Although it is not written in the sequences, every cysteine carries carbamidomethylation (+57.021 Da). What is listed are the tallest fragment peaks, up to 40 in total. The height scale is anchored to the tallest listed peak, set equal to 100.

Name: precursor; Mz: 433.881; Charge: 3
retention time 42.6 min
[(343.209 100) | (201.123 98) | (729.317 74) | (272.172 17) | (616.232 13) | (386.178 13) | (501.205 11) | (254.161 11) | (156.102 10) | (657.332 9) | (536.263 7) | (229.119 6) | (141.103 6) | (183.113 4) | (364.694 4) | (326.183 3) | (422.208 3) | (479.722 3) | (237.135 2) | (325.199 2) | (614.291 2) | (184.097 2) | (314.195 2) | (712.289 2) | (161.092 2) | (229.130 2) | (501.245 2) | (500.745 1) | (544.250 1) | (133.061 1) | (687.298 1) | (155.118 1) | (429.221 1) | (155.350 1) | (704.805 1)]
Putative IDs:
1. DILDDNRDPRA	high
PTMs: none
Elemental formula: C52H86N18O21
Theoretical neutral mass: 1298.6215 Da
Explained intensity: 63%
Bonds covered: 5 of 10
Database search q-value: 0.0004
From protein: Ankyrin repeat and KH domain-containing protein mask isoform X12 (LOC113496677, A0A7E5VU35)
Protein's organism: Trichoplusia ni
Precursor neutral mass: 1298.621 Da
Residues the ladder does not order: D1-I2, N6-D8, P9-A11
Assignments: 201.123 -> a_2; 229.119 -> b_2; 229.130 -> y_2-NH3; 254.161 -> int. PR; 325.199 -> y_3-H2O; 326.183 -> y_3-NH3; 343.209 -> y_3; 364.694 -> y_6²⁺; 386.178 -> int. DNR; 422.208 -> y_7²⁺; 479.722 -> y_8²⁺; 501.205 -> int. DDNR; 536.263 -> y_9²⁺

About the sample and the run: The sample is from Trichoplusia ni. Experimental condition: strain: High Five cells; material: purified recombinant human UBR4/KCMF1/CALM1 complex with copurified insect proteins; extract: HisTrap affinity and size-exclusion purification. Peptides were generated by digestion with Asp-N. Instrument: Orbitrap Exploris 480 (fragmentation by HCD).